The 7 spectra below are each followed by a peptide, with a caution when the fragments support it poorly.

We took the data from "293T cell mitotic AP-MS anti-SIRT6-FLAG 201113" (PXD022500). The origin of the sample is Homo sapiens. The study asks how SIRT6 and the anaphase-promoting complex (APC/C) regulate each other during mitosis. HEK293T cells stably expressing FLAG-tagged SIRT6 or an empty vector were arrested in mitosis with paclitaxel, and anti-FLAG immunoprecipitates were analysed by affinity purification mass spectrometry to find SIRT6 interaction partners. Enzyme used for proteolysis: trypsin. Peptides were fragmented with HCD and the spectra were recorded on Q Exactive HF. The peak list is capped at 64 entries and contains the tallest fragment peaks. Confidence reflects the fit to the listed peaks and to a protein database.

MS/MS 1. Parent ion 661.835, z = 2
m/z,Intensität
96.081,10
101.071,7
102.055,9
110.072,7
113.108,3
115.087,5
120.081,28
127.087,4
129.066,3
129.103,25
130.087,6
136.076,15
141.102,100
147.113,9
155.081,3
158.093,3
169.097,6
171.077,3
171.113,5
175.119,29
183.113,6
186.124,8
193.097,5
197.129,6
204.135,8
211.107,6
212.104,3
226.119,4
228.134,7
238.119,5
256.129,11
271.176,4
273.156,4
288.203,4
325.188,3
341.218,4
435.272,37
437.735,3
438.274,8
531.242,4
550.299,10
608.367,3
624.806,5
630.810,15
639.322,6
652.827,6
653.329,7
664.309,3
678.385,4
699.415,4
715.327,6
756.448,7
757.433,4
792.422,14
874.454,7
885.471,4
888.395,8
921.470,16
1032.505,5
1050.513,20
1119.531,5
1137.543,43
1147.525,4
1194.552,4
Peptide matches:
* [Carbamidomethyl]-KSEEEIDFLR | tentative
* K[Carbamidomethyl]SEEEIDFLR | speculative
Localization is not certain.
Precursor neutral mass: 1321.655 Da
Peaks accounted for for the first candidate: imm(E) 102.055 | imm(F) 120.081 | y1-NH3 158.093 | y1 175.119 | b1 186.124 | b2-NH3 256.129 | y2-NH3 271.176 | b2 273.156 | y2 288.203 | y3 435.272 | b4 531.242 | y4 550.299 | parent-H2O++ 652.827 | parent-H2O++ isotope 653.329 | y6 792.422 | b7 888.395 | y7 921.470 | y8-H2O 1032.505 | y8 1050.513 | y9-H2O 1119.531 | y9 1137.543

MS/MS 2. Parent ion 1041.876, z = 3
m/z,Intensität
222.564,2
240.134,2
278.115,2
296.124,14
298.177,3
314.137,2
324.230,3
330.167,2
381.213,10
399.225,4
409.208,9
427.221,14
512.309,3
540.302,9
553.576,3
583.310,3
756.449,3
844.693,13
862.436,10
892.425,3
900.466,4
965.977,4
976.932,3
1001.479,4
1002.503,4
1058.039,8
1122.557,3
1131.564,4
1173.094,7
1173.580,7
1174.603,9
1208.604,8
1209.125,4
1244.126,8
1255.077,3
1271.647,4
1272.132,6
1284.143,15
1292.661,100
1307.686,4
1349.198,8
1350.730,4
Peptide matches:
* ESPLLPAATELAFHTVNC[Carbamidomethyl]SALNAE[Methyl]ELRR | speculative
* ESPLLPAATELAFHTVNC[Carbamidomethyl]SALNAEE[Methyl]LRR | speculative
* ESPLLPAATELAFHTVNC[Carbamidomethyl]SALNAEELR[Methyl]R | speculative
Localization is not certain.
Precursor neutral mass: 3122.606 Da
Peaks accounted for for the first candidate: int. PAA 240.134 | b3-H2O 296.124 | int. SPL 298.177 | b3 314.137 | int. PLL 324.230 | a4 399.225 | b4-H2O 409.208 | b4 427.221 | a5 512.309 | b5 540.302 | int. PAATEL 583.310 | y16++ 965.977 | y18++ 1058.039 | y19++ 1122.557 | y20++ 1173.094 | y21++ 1208.604 | y22++ 1244.126 | y23-NH3++ 1284.143 | y23++ 1292.661 | y24++ 1349.198

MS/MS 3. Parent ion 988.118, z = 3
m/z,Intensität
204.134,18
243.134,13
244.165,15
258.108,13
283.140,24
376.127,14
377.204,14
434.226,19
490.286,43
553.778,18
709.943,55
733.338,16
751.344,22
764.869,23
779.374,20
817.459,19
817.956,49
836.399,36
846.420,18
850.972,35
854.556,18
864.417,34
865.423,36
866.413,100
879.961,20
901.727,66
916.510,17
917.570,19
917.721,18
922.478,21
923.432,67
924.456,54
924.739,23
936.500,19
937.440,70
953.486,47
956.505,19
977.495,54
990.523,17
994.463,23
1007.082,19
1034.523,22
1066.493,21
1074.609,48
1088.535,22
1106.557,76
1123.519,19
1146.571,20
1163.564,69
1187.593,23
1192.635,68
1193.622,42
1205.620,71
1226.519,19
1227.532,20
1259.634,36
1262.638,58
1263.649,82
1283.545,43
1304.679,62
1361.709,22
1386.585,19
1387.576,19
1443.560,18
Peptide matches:
* EQELHNLLEVVSQC[Carbamidomethyl]C[Carbamidomethyl]EASSSD[Carbamidomethyl]ITEK | tentative
* EQELHNLLEVVSQC[Carbamidomethyl]C[Carbamidomethyl]E[Carbamidomethyl]ASSSDITEK | speculative
Localization is not certain.
Precursor neutral mass: 2961.332 Da
Peaks accounted for for the first candidate: b2 258.108 | int. SQC[Carbamidomethyl] 376.127 | y3 377.204 | y4 490.286 | b9++ 553.778 | b6-H2O 733.338 | b6 751.344 | y7 836.399 | b7-H2O 846.420 | b7 864.417 | b7 isotope 865.423 | y8 923.432 | b8 977.495 | y9 994.463 | b9-H2O 1088.535 | b9 1106.557 | y10 1123.519 | b10-H2O 1187.593 | b10 1205.620 | y11 1283.545 | b11 1304.679 | y12 1443.560

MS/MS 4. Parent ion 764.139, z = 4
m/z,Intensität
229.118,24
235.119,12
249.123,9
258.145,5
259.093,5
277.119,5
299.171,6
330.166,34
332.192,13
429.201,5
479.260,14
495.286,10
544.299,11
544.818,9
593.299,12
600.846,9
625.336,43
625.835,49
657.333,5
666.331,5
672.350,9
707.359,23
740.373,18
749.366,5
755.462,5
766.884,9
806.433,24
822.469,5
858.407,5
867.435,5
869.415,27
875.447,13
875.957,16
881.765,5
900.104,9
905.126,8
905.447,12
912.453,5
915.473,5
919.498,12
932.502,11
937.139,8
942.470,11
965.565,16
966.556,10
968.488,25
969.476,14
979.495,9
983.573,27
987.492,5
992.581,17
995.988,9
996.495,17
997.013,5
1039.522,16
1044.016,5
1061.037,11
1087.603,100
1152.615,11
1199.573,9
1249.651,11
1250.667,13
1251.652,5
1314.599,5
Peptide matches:
* EVLAGRPLFPHVLC[Propionamide]HNC[Carbamidomethyl]AVEFNFGQK | speculative
Precursor neutral mass: 3052.527 Da
Peaks accounted for: b2 229.118 | y2-NH3 258.145 | y3 332.192 | y4 479.260 | y5 593.299 | b17+++ 672.350 | y6 740.373 | y7 869.415 | b16-NH3++ 919.498 | y24+++ 942.470 | b9-H2O 965.565 | b9-NH3 966.556 | y8 968.488 | b9 983.573 | y9 1039.522 | y10 1199.573

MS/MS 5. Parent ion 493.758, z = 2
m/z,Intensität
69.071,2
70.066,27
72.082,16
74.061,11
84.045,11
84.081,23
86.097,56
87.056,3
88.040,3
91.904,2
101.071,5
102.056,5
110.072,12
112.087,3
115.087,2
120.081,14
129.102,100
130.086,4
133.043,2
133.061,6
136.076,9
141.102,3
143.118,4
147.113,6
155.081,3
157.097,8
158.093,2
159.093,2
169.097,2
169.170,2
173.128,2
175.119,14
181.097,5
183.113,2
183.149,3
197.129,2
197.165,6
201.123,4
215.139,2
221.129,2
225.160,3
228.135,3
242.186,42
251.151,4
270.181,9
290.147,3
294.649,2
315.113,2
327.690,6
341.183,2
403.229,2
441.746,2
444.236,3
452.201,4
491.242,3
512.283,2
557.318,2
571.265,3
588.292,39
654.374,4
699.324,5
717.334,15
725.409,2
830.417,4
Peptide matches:
* [Carbamidomethyl]-VIEPGC[Carbamidomethyl]VR | good
Elemental formula: C41H71N13O13S
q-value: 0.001
Precursor neutral mass: 985.501 Da
Peaks accounted for: imm(P) 70.066 | imm(V) 72.082 | imm(E-H2O) 84.045 | imm(L/I) 86.097 | imm(E) 102.056 | imm(R-NH3) 112.087 | a1 129.102 | imm(C(cam)) 133.043 | int. PG 155.081 | b1 157.097 | y1-NH3 158.093 | y1 175.119 | a2 242.186 | b2 270.181 | y5++ 294.649 | int. PGC[Carbamidomethyl] 315.113 | y4 491.242 | y5-NH3 571.265 | y5 588.292 | y6-H2O 699.324 | y6 717.334 | y7 830.417

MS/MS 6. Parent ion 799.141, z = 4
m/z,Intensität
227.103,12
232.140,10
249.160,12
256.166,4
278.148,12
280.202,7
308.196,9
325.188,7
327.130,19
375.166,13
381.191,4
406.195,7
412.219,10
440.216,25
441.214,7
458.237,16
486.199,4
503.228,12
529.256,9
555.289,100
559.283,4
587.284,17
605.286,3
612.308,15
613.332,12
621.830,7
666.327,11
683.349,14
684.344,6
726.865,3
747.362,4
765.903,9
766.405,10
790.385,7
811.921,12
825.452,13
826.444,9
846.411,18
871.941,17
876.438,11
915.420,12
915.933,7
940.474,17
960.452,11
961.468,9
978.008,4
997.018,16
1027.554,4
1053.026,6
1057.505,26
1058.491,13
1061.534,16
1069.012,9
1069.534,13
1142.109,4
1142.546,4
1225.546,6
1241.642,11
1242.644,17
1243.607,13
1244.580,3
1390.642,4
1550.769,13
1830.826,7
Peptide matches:
* DPNLFPFEKEGPH[Carbamidomethyl]YTPPIPNYQPPEGR | speculative
* DPNLFPFEK[Carbamidomethyl]EGPHYTPPIPNYQPPEGR | speculative
* DPNLFPFE[Carbamidomethyl]KEGPHYTPPIPNYQPPEGR | speculative
* DPNLFPFEKE[Carbamidomethyl]GPHYTPPIPNYQPPEGR | speculative
Localization is not certain.
Precursor neutral mass: 3192.535 Da
Peaks accounted for for the first candidate: int. PE 227.103 | y2 232.140 | y5++ 278.148 | int. PPI 308.196 | int. PNL 325.188 | b3 327.130 | int. PNY 375.166 | a4 412.219 | b4 440.216 | y4-NH3 441.214 | y4 458.237 | int. PNYQ 503.228 | y9++ 529.256 | y5 555.289 | b5 587.284 | b6-H2O 666.327 | y6 683.349 | b6 684.344 | y7 846.411 | b15++ 915.420 | b8 960.452 | y9 1057.505 | b18++ 1069.012

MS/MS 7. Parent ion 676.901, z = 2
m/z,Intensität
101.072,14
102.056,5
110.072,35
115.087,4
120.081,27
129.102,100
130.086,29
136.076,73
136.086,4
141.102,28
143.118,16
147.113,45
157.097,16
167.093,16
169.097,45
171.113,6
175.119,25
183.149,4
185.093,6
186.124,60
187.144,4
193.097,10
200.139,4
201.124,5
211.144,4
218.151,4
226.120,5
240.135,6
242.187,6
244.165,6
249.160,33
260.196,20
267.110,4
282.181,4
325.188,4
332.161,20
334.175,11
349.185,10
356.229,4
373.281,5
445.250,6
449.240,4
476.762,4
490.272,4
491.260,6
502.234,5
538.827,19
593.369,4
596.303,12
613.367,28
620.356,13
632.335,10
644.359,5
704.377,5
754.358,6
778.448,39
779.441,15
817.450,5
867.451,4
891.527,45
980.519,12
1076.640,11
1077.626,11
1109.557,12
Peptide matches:
* IYK[Carbamidomethyl]IGQGYLIK | fair
Precursor neutral mass: 1351.787 Da
Peaks accounted for: imm(Q) 101.072 | y1-H2O 129.102 | y1-NH3 130.086 | imm(Y) 136.076 | y1 147.113 | y2-H2O 242.187 | a2 249.160 | y2 260.196 | int. GYL 334.175 | int. K[Carbamidomethyl]IG 356.229 | y3 373.281 | b3-NH3 445.250 | y9++ 538.827 | y5 593.369 | y10++ 620.356 | y7 778.448 | b7 817.450 | y8 891.527 | b8 980.519 | y9 1076.640